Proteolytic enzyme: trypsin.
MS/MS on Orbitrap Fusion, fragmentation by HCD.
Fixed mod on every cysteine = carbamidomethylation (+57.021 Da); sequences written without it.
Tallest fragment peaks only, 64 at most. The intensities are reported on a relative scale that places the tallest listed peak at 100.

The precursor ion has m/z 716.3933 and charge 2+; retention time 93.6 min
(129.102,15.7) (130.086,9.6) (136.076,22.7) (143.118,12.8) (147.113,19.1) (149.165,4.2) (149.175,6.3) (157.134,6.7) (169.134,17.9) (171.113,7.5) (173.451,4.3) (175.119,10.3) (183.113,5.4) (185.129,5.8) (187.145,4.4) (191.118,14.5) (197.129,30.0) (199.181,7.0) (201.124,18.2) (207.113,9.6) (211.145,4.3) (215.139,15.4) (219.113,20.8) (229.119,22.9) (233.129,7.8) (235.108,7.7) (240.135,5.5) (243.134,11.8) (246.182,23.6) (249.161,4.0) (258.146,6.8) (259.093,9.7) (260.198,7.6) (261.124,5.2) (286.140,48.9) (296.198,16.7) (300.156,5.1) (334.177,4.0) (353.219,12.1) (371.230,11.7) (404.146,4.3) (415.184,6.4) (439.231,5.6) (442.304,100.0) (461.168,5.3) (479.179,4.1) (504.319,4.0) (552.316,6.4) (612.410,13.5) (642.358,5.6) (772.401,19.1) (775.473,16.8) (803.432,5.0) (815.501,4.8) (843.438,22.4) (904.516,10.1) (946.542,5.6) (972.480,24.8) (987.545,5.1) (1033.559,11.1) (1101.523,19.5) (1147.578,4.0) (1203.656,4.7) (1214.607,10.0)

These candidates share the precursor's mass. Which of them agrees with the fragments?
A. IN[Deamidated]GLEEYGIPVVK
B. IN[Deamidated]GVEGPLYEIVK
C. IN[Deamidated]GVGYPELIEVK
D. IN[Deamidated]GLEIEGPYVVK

It's A: IN[Deamidated]GLEEYGIPVVK. How many b and y ions match? 10 for A, 5 for B, 5 for C and 7 for D.

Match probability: 98%
Ions assigned:
mz,ion
147.113,y1
246.182,y2
442.304,y4
612.410,y6
775.473,y7
904.516,y8
1033.559,y9
1203.656,y11
229.119,b2
286.140,b3
129.102,y1-H2O
130.086,y1-NH3
201.124,a2
258.146,a3
143.118,int(GL-CO)
169.134,int(PV-CO)
171.113,int(GL)
197.129,int(PV)
211.145,int(IP)
215.139,int(LE-CO)
243.134,int(LE)
259.093,int(EE)
296.198,int(PVV)
300.156,int(GLE)
334.177,int(YGI)
415.184,int(N[Deamidated]GLE)
479.179,int(EEYG)
136.076,Y immonium